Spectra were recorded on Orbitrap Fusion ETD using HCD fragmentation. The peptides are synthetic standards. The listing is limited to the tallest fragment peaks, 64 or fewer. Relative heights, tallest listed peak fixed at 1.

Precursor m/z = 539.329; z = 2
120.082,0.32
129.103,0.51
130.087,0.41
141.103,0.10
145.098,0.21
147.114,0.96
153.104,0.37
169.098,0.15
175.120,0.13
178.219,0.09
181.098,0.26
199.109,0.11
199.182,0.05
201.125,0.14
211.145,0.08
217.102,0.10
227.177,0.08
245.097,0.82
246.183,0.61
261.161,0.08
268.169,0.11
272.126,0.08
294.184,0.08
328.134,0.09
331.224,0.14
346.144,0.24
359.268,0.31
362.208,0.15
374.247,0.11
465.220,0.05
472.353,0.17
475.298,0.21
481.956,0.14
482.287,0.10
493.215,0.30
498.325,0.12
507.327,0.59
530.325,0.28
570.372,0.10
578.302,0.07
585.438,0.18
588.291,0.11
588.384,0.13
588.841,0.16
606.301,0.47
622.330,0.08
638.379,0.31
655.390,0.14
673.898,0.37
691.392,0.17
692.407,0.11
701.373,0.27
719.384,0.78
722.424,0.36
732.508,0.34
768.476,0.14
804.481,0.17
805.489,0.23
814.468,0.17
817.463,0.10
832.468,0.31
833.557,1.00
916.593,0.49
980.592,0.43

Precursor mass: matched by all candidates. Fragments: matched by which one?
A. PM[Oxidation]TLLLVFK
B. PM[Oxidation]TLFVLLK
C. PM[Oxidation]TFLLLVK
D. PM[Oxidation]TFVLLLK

PM[Oxidation]TFLLLVK (C). Count of matched b and y ions: 7 for A, 8 for B, 14 for C and 8 for D.

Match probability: 90%
Peak identities: 120.082 Imm-F | 129.103 y1-H2O | 130.087 y1-NH3 | 147.114 y1 | 181.098 b2-CH4SO | 199.182 int LL-CO | 217.102 a2 | 227.177 int LL | 245.097 b2 | 246.183 y2 | 261.161 int FL | 328.134 b3-H2O | 346.144 b3 | 359.268 y3 | 362.208 int TFL | 374.247 int FLL | 465.220 a4 | 472.353 y4 | 475.298 int TFLL | 482.287 y8-NH3^2 | 493.215 b4 | 507.327 parent-CH4SO^2 | 530.325 parent-H2O^2 | 578.302 a5 | 585.438 y5 | 588.291 b5-H2O | 606.301 b5 | 655.390 b6-CH4SO | 691.392 a6 | 692.407 a6+i | 701.373 b6-H2O | 719.384 b6 | 732.508 y6 | 768.476 b7-CH4SO | 804.481 a7 | 832.468 b7 | 833.557 y7 | 916.593 y8-CH4SO | 980.592 y8